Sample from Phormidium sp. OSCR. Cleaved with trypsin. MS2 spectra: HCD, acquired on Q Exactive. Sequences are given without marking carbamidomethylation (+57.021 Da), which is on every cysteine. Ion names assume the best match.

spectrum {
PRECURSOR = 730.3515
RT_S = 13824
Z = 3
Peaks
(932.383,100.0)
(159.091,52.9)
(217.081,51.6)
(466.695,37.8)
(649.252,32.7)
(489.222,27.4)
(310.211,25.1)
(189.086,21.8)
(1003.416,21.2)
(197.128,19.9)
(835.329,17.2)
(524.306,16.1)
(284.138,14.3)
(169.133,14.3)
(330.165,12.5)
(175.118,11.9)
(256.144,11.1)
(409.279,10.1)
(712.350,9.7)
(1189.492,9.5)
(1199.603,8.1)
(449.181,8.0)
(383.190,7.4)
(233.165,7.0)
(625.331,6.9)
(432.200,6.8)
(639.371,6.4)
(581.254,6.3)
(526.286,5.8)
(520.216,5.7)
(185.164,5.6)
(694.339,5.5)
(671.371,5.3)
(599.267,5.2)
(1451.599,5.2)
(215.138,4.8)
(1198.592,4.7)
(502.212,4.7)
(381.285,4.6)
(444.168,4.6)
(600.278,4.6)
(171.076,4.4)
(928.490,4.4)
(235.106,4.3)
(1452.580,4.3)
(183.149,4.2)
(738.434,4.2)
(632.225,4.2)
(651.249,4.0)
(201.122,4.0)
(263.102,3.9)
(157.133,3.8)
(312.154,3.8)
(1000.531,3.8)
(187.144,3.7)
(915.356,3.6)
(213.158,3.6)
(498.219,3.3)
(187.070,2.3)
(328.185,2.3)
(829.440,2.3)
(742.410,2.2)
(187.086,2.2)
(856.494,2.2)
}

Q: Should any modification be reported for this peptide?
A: Modifications to report: none.

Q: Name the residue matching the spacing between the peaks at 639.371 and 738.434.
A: The observed gap, 99.063, agrees with the residue mass of valine (V), 99.068.

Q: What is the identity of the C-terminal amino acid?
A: Arginine, written R.

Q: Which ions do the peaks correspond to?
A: y1 +R (175.12), y3 +PC (432.20), y4 +G (489.22), y5 +C (649.25), y6 +W (835.33), y7 +P (932.38), y7++ (466.70), y8 +A (1003.42), y8++ (502.21), y9 +W (1189.49), y11 +DF (1451.60), b2 +SE (217.08), b3 +L (330.17), b5 +PV (526.29), b6 +L (639.37), b7 +V (738.43), b9 +DF (1000.53), y5-NH3 (632.23), y7-NH3 (915.36), b3-H2O (312.15), a2 (189.09), internal-PV-CO (169.13), internal-VL-CO (185.16), internal-PV (197.13), internal-VL (213.16), internal-DF-CO (235.11), internal-PW-CO (256.14), internal-DF (263.10), internal-PW (284.14), internal-LPV (310.21), internal-LVD (328.19), internal-PVLV (409.28), internal-PWC (444.17), internal-DFW (449.18), internal-DFWA (520.22), internal-PVLVD (524.31), internal-PVLVDF (671.37), Imm-W (159.09)

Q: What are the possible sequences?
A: SELPVLVDFWAPWCGPCR
Estimated probability: 0.99

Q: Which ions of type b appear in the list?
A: b2, b3, b5, b6, b7 and b9.

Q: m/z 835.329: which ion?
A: Peak at m/z 835.329, assigned y6: the last 6 residues (WCGPCR), charge 1+.

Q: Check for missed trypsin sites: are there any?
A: No missed cleavages.